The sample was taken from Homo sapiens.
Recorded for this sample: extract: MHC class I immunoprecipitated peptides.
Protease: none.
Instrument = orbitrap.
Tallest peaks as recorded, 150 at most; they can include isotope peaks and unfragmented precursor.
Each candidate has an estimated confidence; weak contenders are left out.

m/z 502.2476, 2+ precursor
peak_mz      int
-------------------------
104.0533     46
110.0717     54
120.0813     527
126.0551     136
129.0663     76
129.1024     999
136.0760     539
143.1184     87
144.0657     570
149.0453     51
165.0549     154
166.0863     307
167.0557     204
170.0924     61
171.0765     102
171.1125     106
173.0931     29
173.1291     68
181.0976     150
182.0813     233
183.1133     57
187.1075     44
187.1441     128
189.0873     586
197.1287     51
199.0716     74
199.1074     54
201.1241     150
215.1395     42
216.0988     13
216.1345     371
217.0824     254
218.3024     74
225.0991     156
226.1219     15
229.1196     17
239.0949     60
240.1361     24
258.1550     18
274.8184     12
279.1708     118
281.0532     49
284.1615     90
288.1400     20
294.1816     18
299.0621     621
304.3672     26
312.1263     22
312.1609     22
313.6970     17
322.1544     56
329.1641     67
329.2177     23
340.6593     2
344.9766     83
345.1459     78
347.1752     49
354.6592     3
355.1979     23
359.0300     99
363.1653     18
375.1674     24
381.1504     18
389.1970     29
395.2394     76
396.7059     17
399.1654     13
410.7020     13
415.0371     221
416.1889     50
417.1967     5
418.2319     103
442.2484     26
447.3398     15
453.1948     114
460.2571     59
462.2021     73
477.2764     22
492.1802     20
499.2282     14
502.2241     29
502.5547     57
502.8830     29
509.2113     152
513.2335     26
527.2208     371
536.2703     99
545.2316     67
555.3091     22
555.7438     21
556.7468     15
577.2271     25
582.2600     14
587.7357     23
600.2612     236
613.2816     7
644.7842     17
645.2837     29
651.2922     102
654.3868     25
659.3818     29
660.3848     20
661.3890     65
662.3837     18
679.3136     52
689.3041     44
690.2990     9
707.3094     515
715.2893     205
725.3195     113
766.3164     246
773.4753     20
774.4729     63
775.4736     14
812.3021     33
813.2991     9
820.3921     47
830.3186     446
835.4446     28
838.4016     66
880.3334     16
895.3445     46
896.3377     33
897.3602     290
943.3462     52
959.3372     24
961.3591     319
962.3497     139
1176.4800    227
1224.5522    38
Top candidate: SHSSQPTLF (0.99)
Monoisotopic mass: 1002.4771 Da; Error: +3.6 ppm; Share of listed intensity explained: 19%; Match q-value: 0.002; Source protein: GRB2-associated-binding protein 2 (GAB2, Q9UQC2); Location: 162-170; Organism: Homo sapiens; Neutral mass: 1002.481 Da; Residues whose order the peaks leave open: S1-H2, P6-T7
Explained peaks:
Imm-H	110.0717
Imm-F	120.0813
y1	166.0863
b2	225.0991
y2	279.1708
b3	312.1263
b7++	363.1653
b4-H2O	381.1504
b4	399.1654
b8-H2O++	410.7020
y4	477.2764
a5	499.2282
b5-H2O	509.2113
b5	527.2208
b7-H2O	707.3094
b7	725.3195
b8-H2O	820.3921
b8	838.4016